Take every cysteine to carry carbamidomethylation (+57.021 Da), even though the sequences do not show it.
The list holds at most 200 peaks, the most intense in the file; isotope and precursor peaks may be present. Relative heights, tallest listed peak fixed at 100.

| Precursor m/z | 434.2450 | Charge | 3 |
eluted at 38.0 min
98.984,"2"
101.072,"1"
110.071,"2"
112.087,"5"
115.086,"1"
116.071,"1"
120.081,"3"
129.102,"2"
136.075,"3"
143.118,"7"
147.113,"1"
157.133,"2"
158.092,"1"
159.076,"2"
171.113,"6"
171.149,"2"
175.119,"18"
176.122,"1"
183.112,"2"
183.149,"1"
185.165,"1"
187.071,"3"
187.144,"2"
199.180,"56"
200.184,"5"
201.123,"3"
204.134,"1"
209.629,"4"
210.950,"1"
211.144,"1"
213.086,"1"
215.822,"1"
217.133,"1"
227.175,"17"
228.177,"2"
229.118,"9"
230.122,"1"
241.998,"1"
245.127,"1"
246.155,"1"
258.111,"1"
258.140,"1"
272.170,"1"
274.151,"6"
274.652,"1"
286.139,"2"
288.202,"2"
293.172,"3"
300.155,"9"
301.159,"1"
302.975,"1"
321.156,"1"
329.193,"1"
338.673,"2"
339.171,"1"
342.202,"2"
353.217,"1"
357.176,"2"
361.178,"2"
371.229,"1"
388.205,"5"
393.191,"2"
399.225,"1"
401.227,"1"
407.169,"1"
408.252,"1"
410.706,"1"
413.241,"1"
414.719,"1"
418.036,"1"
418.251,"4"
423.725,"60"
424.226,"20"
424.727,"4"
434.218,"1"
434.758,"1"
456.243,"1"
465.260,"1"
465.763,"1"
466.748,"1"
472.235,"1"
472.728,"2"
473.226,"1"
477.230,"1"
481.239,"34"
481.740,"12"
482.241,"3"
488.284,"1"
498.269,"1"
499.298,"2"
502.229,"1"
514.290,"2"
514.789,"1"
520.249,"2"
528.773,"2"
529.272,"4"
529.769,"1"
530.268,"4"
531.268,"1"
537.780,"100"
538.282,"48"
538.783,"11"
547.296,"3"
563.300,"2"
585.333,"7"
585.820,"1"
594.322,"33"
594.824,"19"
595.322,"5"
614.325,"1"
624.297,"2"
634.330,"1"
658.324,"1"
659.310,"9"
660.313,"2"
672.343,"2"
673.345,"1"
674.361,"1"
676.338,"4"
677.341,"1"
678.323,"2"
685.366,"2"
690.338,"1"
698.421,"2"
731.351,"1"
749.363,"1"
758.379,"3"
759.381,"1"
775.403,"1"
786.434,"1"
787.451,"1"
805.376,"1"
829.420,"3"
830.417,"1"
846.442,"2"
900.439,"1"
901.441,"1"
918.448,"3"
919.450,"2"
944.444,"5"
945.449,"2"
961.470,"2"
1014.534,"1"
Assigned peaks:
y1: 175.12
y3: 418.25
y3^2+: 209.63
y4: 547.30
y4^2+: 274.15
y5: 676.34
y5^2+: 338.67
y6: 775.40
y6^2+: 388.21
y7: 846.44
y7^2+: 423.73
y8: 961.47
y8^2+: 481.24
y9^2+: 537.78
y10^2+: 594.32
b2: 227.18
y1-NH3: 158.09
y3-NH3: 401.23
y4-NH3: 530.27
y5-H2O: 658.32
y5-NH3: 659.31
y6-NH3: 758.38
y7-NH3: 829.42
y7-H2O^2+: 414.72
y8-NH3: 944.44
y8-H2O^2+: 472.24
y8-NH3^2+: 472.73
y9-H2O^2+: 528.77
y9-NH3^2+: 529.27
a2: 199.18
int AV-CO: 143.12
int DA-CO: 159.08
int AV: 171.11
int DA: 187.07
int LD-CO: 201.12
int LD: 229.12
int DAV: 286.14
int LDA: 300.16
int LLD: 342.20
int LDAV: 399.23
int LLDA: 413.24
int EESR: 502.23
imm(R-NH3): 112.09
y1 isotope: 176.12
a2 isotope: 200.18
b2 isotope: 228.18
int LD isotope: 230.12
y4^2+ isotope: 274.65
int LDA isotope: 301.16
y7^2+ isotope: 424.23
y7^2+ 2nd isotope: 424.73
y8-NH3^2+ isotope: 473.23
y8^2+ isotope: 481.74
y8^2+ 2nd isotope: 482.24
y9-NH3^2+ isotope: 529.77
y4-NH3 isotope: 531.27
y9^2+ isotope: 538.28
y9^2+ 2nd isotope: 538.78
y10^2+ isotope: 594.82
y10^2+ 2nd isotope: 595.32
y5-NH3 isotope: 660.31
y5 isotope: 677.34
y6-NH3 isotope: 759.38
y7-NH3 isotope: 830.42
y8-NH3 isotope: 945.45
Plausible peptides:
  LLLDAVEESRR (99%)
Modifications: none
Precursor mass error: -1.1 ppm
Explained intensity: 86%
Bonds covered: 9 of 10
From protein: Uncharacterized protein (FRAAL2859, Q0RLV1)
Protein's organism: Frankia alni
Neutral mass: 1299.713 Da
Order not fixed by the main ion series: S9-R10
Another precursor seems to contribute: VVADAVADGLM[Oxidation]AR, 3+, precursor 435.23. Ions: y2 246.16, y3 393.19, b5 456.24, y5 563.30, y6 678.32, y7 749.36

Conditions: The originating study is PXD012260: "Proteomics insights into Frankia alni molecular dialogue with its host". Biological source: Frankia alni ACN14a. Sample details: strain: ACN14a. Digestion of the proteins employed trypsin. Instrument used: Q Exactive.